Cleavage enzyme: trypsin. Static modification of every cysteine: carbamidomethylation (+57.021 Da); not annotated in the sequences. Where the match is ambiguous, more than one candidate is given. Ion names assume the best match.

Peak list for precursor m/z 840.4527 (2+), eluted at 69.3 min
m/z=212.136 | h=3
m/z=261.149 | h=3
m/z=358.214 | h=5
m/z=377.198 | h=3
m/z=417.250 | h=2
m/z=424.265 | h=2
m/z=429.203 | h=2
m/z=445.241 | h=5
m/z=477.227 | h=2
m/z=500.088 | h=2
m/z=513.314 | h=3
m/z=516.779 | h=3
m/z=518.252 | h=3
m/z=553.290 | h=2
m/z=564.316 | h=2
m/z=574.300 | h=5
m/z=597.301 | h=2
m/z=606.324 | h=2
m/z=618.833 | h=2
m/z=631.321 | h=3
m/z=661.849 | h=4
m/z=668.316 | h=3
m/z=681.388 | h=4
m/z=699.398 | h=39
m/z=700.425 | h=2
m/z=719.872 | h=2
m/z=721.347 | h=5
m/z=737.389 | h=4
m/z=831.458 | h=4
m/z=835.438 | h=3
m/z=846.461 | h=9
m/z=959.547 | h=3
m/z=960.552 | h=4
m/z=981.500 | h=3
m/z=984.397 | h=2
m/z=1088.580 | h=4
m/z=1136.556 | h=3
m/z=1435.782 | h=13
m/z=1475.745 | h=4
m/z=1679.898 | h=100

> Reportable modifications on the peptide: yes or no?
No, there is none to report.

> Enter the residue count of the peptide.
Residue count: 14.

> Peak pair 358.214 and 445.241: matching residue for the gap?
A difference of 87.027 is observed; it matches serine (S), residue mass 87.032.

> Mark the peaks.
1679.90 [p], 699.40 [y6], 1435.78 [y12], 846.46 [y7], 358.21 [b3], 721.35 [b6], 445.24 [b4], 574.30 [b5-H2O], 661.85 [y11²⁺], 1088.58 [y9], 831.46 [p-H2O²⁺], 681.39 [y6-H2O], 959.55 [y8], 377.20 [y3], 981.50 [b8], 417.25 [a4], 553.29 [int. PPKTE], 477.23 [int. LSFE]

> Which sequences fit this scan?
MLLSFELFPPKTEK - almost certain

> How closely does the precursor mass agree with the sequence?
By calculation the m/z is 840.4575, which means an error of -5.7 ppm.

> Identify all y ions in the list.
y3, y6, y7, y8, y9, y11 and y12.

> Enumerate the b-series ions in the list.
b3, b4, b6 and b8.

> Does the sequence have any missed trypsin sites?
1 in total, after K11.